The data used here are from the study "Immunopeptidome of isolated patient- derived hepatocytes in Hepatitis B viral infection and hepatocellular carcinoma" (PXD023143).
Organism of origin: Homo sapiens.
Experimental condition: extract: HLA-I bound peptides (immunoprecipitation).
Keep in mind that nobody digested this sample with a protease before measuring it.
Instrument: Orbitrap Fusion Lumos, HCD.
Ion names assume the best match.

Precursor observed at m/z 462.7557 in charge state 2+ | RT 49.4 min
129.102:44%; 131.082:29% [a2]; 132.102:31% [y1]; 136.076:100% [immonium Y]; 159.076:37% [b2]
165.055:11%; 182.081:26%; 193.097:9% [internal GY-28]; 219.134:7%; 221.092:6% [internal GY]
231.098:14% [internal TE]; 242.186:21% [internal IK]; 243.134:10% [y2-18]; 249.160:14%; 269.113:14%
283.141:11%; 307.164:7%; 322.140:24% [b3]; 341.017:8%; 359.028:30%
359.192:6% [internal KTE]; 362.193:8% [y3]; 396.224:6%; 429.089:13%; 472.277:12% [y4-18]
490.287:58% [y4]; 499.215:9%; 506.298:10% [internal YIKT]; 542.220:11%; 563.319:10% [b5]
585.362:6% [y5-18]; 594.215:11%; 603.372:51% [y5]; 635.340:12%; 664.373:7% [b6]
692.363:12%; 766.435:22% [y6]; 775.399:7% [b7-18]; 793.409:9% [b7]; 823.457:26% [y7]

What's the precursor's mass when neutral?
923.497 Da, i.e. (m/z − 1.00728) × 2.

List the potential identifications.
  TGYIKTEL [confident]

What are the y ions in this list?
y1, y3, y4, y5, y6 and y7.

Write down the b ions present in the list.
b2, b3, b5, b6 and b7.

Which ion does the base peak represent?
The ion observed at m/z 136.076 is immonium Y. It represents the immonium ion of tyrosine.

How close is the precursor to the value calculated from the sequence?
Calculated m/z 462.7555 implies an error of +0.5 ppm.